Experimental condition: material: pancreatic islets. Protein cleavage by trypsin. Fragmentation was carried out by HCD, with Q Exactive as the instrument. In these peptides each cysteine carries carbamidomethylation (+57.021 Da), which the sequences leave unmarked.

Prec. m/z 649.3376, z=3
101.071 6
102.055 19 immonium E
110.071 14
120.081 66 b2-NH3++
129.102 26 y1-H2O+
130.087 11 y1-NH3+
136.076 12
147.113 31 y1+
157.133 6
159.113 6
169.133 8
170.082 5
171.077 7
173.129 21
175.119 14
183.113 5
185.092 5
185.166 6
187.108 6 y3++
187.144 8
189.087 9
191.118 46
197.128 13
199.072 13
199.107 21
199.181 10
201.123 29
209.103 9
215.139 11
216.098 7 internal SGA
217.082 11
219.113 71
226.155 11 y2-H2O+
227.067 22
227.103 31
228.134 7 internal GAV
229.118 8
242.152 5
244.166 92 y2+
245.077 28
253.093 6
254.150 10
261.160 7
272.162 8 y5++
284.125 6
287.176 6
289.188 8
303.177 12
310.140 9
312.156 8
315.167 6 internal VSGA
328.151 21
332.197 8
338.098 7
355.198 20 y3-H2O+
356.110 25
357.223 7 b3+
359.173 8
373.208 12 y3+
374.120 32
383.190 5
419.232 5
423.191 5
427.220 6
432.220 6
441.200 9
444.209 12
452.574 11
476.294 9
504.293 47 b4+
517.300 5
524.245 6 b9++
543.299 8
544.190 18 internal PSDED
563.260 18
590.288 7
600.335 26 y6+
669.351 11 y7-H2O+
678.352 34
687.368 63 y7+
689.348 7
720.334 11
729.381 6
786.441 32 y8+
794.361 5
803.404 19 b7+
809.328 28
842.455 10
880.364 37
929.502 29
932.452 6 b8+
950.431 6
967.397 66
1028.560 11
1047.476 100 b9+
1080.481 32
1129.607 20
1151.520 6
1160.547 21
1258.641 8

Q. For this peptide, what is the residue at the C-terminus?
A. Lysine, K.

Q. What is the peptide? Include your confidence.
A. RVTFPSDEDIVSGAVEPK
Estimated probability: 99%
Probable co-eluting peptide: FALSAMDMEQR (2+), giving y1+ at 175.119; b2+ at 219.113; y2+ at 303.177; b3+ at 332.197; b4+ at 419.232; y3+ at 432.220; y4+ at 563.260; y6+ at 809.328; y7+ at 880.364; y8+ at 967.397; y9+ at 1080.481; y10+ at 1151.520